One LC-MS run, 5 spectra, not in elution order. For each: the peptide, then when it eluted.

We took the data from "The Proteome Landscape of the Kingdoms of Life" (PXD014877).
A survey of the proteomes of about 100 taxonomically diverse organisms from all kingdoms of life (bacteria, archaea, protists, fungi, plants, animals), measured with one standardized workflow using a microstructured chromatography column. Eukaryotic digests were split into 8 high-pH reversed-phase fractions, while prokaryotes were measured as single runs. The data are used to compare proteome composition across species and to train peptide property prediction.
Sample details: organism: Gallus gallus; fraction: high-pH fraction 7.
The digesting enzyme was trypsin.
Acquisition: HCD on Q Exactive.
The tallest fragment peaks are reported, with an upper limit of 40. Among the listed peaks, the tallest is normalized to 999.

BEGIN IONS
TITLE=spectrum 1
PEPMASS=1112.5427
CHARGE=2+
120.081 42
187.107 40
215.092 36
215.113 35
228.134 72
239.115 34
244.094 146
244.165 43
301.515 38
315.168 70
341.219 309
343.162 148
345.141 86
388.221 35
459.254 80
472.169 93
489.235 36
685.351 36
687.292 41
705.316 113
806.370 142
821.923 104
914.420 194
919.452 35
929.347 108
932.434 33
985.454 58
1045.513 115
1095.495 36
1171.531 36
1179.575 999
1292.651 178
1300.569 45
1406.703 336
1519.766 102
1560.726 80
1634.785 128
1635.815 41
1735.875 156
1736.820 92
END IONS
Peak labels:
244.165,y2
388.221,y4
459.254,y5
806.370,y8
919.452,y9
1179.575,y11
1292.651,y12
1406.703,y13
1634.785,y15
1735.875,y16
489.235,b5
705.316,b7
932.434,b9
1045.513,b10
1519.766,b14
244.094,b3-H2O
343.162,b4-H2O
687.292,b7-H2O
914.420,b9-H2O
187.107,internal-SV
228.134,internal-VQ
315.168,internal-SVQ
341.219,internal-INL
345.141,internal-QTD
Best hit: SSSVQTDINLPYLTMDASGPK, probability 99%
RT (min): 161.3

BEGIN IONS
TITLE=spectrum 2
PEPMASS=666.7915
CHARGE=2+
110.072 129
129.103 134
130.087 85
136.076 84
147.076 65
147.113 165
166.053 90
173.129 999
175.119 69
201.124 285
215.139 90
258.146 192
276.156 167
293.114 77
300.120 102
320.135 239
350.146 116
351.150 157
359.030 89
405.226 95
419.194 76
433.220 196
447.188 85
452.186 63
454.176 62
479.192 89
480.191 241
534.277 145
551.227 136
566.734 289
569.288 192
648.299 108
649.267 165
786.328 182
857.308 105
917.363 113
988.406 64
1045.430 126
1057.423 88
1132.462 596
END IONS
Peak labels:
147.113,y1
276.156,y2
649.267,y5
786.328,y6
917.363,y7
988.406,y8
1045.430,y9
1132.462,y10
566.734,y10(2+)
201.124,b2
1057.423,b10
129.103,y1-H2O
130.087,y1-NH3
258.146,y2-H2O
173.129,a2
110.072,imm H
Best hit: SISGAMHEEDEK, probability 99%
RT (min): 35.0

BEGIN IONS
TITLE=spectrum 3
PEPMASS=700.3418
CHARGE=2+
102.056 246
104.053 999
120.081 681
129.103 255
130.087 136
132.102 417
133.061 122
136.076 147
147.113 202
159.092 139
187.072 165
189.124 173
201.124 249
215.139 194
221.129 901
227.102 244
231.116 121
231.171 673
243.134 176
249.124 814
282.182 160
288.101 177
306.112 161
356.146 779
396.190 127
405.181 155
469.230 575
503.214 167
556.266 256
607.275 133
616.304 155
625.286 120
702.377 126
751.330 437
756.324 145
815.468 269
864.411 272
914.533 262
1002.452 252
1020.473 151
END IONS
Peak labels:
132.102,y1
231.171,y2
249.124,b2
396.190,b3
751.330,b6
864.411,b7
231.116,b2-H2O
1020.473,b9-H2O
221.129,a2
201.124,internal-IS
215.139,internal-EI-CO
227.102,internal-PE
243.134,internal-EI
288.101,internal-SSM-H2O
306.112,internal-SSM
356.146,internal-PEE
405.181,internal-SSMV
469.230,internal-PEEI
503.214,internal-FPEE
556.266,internal-PEEIS
102.056,imm E
104.053,imm M
120.081,imm F
Best hit: TFFPEEISSMVL, probability 99%
RT (min): 175.4

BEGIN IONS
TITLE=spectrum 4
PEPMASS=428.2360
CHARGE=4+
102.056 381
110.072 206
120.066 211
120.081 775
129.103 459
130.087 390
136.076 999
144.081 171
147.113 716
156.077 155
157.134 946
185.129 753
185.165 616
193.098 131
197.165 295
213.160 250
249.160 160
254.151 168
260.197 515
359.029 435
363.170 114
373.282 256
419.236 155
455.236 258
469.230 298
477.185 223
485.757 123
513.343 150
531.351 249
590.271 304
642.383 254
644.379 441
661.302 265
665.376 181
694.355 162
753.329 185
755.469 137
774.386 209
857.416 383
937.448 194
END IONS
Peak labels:
147.113,y1
260.197,y2
373.282,y3
531.351,y5
185.129,b2
661.302,b6
774.386,b7
937.448,b8
469.230,b8(2+)
129.103,y1-H2O
130.087,y1-NH3
513.343,y5-H2O
642.383,y6-H2O
755.469,y7-H2O
254.151,b3-H2O
157.134,a2
477.185,internal-SDHH
102.056,imm E
110.072,imm H
136.076,imm Y
Best hit: ALSDHHIYLEGTLLK, probability 99%
RT (min): 115.4

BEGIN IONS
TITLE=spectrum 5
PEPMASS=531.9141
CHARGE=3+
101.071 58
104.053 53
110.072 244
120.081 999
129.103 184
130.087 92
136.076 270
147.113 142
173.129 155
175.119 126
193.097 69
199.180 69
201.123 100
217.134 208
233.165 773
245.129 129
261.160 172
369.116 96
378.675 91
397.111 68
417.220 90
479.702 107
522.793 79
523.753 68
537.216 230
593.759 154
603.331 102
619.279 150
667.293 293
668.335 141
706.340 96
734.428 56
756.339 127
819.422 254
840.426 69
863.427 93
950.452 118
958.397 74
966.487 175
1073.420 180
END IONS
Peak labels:
175.119,y1
417.220,y3
619.279,y5
756.339,y6
378.675,y6(2+)
958.397,y8
479.702,y8(2+)
1073.420,y9
537.216,y9(2+)
593.759,y10(2+)
667.293,y11(2+)
261.160,b2
233.165,a2
101.071,imm Q
110.072,imm H
120.081,imm F
Best hit: FIFIDSDHSDNQR, probability 99%
RT (min): 96.4